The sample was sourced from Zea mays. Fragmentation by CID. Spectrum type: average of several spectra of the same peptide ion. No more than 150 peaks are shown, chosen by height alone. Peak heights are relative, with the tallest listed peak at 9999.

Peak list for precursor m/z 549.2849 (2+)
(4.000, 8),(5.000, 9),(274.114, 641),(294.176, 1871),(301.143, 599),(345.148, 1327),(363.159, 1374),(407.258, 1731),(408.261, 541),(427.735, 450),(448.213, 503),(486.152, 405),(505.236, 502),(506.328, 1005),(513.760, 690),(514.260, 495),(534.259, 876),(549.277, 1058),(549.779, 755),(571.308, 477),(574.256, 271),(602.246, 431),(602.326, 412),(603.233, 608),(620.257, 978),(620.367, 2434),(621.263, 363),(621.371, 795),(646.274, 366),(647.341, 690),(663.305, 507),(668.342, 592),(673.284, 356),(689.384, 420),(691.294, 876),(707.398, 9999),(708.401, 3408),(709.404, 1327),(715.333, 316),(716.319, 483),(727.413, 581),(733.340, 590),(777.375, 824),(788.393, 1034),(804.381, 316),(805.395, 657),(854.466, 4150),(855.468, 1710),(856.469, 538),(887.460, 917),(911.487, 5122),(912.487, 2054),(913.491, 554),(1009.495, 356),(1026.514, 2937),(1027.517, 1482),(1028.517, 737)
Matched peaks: 294.176 -> y2 | 301.143 -> int SNV | 407.258 -> y3 | 408.261 -> y3 isotope | 427.735 -> y7^2+ | 448.213 -> int FSNV | 506.328 -> y4 | 513.760 -> y9^2+ | 514.260 -> y9^2+ isotope | 549.277 -> precursor^2+ | 549.779 -> precursor^2+ isotope | 620.367 -> y5 | 621.371 -> y5 isotope | 663.305 -> a7 | 673.284 -> b7-18 | 689.384 -> y6-18 | 691.294 -> b7 | 707.398 -> y6 | 708.401 -> y6 isotope | 709.404 -> y6 2nd isotope | 804.381 -> b8 | 854.466 -> y7 | 855.468 -> y7 isotope | 856.469 -> y7 2nd isotope | 911.487 -> y8 | 912.487 -> y8 isotope | 913.491 -> y8 2nd isotope | 1009.495 -> y9-17 | 1026.514 -> y9 | 1027.517 -> y9 isotope | 1028.517 -> y9 2nd isotope
Likeliest peptide: AN[Deamidated]GFSNVLFK - confident, 99%
Modified residues: deamidation on N2 | Formula: C51H76N12O15 | Matched intensity: 76% | Bond coverage: 8 of 9